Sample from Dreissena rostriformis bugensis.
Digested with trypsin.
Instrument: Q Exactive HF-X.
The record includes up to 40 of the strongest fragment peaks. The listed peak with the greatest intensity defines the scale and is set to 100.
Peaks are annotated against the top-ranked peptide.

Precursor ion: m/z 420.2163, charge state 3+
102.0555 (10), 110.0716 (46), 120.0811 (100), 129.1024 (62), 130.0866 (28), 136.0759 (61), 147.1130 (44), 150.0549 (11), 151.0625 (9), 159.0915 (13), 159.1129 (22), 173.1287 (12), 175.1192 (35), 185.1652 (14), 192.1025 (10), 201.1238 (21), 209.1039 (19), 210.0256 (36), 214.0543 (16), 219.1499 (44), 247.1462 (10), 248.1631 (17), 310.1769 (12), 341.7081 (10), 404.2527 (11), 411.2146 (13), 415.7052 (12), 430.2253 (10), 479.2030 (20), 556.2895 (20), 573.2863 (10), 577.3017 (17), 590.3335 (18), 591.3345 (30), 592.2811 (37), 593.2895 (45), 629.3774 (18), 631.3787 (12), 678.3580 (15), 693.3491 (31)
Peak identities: 102.0555 is imm E, 110.0716 is imm H, 120.0811 is imm F, 173.1287 is a2, 175.1192 is y1, 201.1238 is b2, 415.7052 is y6++, 556.2895 is y4, 693.3491 is y5
Best candidate: ISVEHHSFFR
Certainty: 0.99
Mass error: +1.3 ppm
Share of listed intensity explained: 29%
Bonds covered: 5 of 9
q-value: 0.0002
From protein: FERM domain-containing protein (DPMN_105862, A0A9D4K3X8)
Residues: 104-113
Residues the ladder does not order: I1-S2, V3-E4, S7-F9